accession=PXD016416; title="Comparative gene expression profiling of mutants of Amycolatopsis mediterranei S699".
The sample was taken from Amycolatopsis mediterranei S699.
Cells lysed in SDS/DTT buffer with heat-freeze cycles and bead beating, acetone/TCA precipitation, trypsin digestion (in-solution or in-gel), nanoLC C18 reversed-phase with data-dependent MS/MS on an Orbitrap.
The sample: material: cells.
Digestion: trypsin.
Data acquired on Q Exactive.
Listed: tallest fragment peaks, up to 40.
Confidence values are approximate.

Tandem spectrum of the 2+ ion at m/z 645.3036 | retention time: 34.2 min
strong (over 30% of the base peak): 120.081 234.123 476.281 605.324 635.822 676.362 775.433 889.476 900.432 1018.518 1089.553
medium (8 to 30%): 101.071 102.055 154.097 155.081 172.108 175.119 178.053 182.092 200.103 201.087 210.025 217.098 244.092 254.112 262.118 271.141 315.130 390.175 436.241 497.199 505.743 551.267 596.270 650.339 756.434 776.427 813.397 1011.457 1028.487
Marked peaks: imm Q (101.071); imm F (120.081); a2 (234.123); b2 (262.118); b3 (390.175); y4 (436.241); y9-H2O^2 (505.743); y5 (551.267); y6 (650.339); y7 (813.397); y8 (900.432); y9-NH3 (1011.457); y9 (1028.487)
Candidates:
- NFQSYVDTTSK: 99%
PTMs: none
Chemical formula: C56H84N14O21
Calculated monoisotopic mass: 1288.5935 Da
Intensity explained: 32%
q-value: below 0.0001
Organism: Amycolatopsis mediterranei
Measured neutral mass: 1288.593 Da
Stretches of unproven order: N1-F2, T8-K11
Another precursor seems to contribute: QAAENVAESLTR (2+), giving y1 (175.119); b2 (200.103); b3 (271.141); y4 (476.281); y5 (605.324); y6 (676.362); y7 (775.433); y8 (889.476); y9 (1018.518); y10 (1089.553)